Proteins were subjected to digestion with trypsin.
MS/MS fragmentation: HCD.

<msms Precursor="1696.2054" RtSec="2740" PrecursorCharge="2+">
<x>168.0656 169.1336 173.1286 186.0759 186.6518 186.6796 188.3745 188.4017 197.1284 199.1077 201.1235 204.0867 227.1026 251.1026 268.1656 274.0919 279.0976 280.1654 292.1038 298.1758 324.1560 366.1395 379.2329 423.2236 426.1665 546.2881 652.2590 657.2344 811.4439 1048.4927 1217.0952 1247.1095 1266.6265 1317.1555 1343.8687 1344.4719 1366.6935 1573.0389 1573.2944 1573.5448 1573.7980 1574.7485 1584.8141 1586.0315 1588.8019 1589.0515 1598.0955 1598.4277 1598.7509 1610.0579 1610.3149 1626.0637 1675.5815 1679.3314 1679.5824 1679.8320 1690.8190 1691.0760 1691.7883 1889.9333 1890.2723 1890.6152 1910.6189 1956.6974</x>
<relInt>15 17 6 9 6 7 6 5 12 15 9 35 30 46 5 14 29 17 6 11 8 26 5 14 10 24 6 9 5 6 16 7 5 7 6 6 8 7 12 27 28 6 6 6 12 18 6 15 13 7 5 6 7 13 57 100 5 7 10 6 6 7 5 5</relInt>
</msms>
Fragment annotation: -
Call: unknown
Neutral mass: 3390.396 Da